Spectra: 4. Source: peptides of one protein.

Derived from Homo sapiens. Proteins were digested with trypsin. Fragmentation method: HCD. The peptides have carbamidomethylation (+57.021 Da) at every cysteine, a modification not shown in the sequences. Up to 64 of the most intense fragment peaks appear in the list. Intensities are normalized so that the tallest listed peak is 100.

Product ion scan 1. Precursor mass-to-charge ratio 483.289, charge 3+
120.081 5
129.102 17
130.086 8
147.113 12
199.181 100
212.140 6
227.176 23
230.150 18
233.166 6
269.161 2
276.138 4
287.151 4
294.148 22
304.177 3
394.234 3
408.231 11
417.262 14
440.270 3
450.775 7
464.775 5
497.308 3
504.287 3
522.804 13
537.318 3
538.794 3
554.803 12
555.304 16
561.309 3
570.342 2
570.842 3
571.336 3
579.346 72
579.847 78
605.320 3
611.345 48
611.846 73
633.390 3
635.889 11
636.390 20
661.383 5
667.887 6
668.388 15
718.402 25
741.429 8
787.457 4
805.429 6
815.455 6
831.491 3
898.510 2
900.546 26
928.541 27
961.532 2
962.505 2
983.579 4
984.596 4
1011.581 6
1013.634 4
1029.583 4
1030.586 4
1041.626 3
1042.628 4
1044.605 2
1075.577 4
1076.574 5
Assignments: y1 147.113, y2 294.148, y4 504.287, y5 561.309, y7 805.429, y8 961.532, y9++ 554.803, y10++ 611.345, y11++ 667.887, b2 227.176, b9 1041.626, y1-H2O 129.102, y1-NH3 130.086, y2-CH4SO 230.150, y2-H2O 276.138, y5-CH4SO 497.308, y7-CH4SO 741.429, y9-CH4SO 1044.605, y9-CH4SO++ 522.804, y10-CH4SO++ 579.346, y11-CH4SO++ 635.889, a2 199.181, a9 1013.634, int(LFR) 417.262, F immonium 120.081, y9++ M+1 555.304, y10-CH4SO++ M+1 579.847
Candidates, best first:
1. LILFRPFGPIM(ox)K, probability 99%

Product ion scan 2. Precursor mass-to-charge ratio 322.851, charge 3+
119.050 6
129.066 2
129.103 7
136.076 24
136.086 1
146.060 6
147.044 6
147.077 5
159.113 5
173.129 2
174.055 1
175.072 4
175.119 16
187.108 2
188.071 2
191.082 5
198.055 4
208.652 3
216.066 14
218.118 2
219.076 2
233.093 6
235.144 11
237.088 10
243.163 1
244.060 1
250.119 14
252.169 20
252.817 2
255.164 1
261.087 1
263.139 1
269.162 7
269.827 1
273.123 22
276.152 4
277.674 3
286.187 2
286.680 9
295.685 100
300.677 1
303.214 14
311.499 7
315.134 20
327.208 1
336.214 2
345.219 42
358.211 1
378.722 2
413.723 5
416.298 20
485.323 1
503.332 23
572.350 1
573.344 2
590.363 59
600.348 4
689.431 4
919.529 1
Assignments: y1 175.119, y2 303.214, y3 416.298, y3++ 208.652, y4 503.332, y4++ 252.169, y5 590.363, y5++ 295.685, y6 689.431, y6++ 345.219, y2-NH3 286.187, y4-H2O 485.323, y4-H2O++ 243.163, y5-H2O 572.350, y5-H2O++ 286.680, y6-H2O++ 336.214, b2-NH3 261.087, a2 250.119, int(SS-CO) 147.077, int(VS-CO) 159.113, int(SS) 175.072, int(VS) 187.108, int(YV-CO) 235.144, int(YV) 263.139, Y immonium 136.076
Candidates, best first:
1. NYVSSLKR, probability 99%

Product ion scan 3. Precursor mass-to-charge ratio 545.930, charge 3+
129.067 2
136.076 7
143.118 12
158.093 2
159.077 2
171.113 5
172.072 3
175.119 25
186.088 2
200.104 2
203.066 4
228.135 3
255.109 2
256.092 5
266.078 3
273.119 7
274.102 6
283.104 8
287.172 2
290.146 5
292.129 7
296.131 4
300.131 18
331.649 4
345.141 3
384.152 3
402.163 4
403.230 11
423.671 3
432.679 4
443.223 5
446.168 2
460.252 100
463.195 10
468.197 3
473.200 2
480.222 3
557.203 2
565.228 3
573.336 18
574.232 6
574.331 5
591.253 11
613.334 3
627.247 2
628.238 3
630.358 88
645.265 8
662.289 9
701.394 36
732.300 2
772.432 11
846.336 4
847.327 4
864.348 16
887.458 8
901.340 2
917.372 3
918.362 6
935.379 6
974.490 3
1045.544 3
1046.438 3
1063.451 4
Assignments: y1 175.119, y2 290.146, y3 403.230, y4 460.252, y5 573.336, y5++ 287.172, y6 630.358, y7 701.394, y8 772.432, y9 887.458, y10 974.490, b2 172.072, b3 300.131, b4 463.195, b5 591.253, b6 662.289, b8 864.348, b9 935.379, b11 1063.451, y1-NH3 158.093, y2-NH3 273.119, y4-NH3 443.223, y6-NH3 613.334, b3-NH3 283.104, b4-NH3 446.168, b5-NH3 574.232, b6-NH3 645.265, b7-NH3 732.300, b8-H2O 846.336, b8-NH3 847.327, b9-H2O 917.372, b9-NH3 918.362, int(AG) 129.067, int(GL-CO) 143.118, int(AS) 159.077, int(GL) 171.113, int(GQ) 186.088, int(QA) 200.104, int(SD) 203.066, int(GLG) 228.135, int(ASD-H2O) 256.092, int(ASD) 274.102, int(QY) 292.129, int(ASDA) 345.141, int(QASD) 402.163, Y immonium 136.076
Candidates, best first:
1. NGQYQASDAAGLGLDR, probability 99%

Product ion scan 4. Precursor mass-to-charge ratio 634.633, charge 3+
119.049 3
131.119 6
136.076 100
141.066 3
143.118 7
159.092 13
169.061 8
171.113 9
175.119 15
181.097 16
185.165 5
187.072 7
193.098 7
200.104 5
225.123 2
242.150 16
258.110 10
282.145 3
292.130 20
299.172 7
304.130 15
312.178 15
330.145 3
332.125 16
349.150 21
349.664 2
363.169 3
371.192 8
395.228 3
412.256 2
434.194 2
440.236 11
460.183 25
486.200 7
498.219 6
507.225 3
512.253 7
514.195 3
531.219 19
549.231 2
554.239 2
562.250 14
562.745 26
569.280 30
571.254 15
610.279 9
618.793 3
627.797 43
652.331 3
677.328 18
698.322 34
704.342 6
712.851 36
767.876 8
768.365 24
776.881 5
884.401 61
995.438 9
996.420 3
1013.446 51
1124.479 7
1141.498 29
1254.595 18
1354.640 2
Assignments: y1 175.119, y2 312.178, y3 440.236, y4 569.280, y5 698.322, y5++ 349.664, y6 884.401, y7 1013.446, y7++ 507.225, y8 1141.498, y8++ 571.254, y9 1254.595, y9++ 627.797, y10++ 677.328, y11++ 712.851, y12++ 776.881, b2 187.072, b5 549.231, y6-NH3++ 434.194, y7-H2O 995.438, y7-NH3 996.420, y7-H2O++ 498.219, y8-NH3 1124.479, y8-H2O++ 562.250, y8-NH3++ 562.745, y9-H2O++ 618.793, y11-NH3++ 704.342, y12-H2O++ 767.876, y12-NH3++ 768.365, b2-H2O 169.061, b3-H2O 332.125, b4-H2O 460.183, b5-H2O 531.219, int(AV-CO) 143.118, int(AV) 171.113, int(QA) 200.104, int(LQ) 242.150, int(QE) 258.110, int(YQ) 292.130, int(QAV) 299.172, int(GYQ) 349.150, int(YQA) 363.169, int(LQE) 371.192, int(QAVL) 412.256, Y immonium 136.076, W immonium 159.092
Candidates, best first:
1. EGYQAVLQEWEEQHR, probability 99%

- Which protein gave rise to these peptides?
  Chondroitin sulfate N-acetylgalactosaminyltransferase 1 (CSGALNACT1, Q8TDX6).

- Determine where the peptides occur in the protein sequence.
  EGYQAVLQEWEEQHR (55-69), NYVSSLKR (70-77), NGQYQASDAAGLGLDR (95-110), LILFRPFGPIMK (239-250).

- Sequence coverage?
  51 of the 532 residues, or 10%.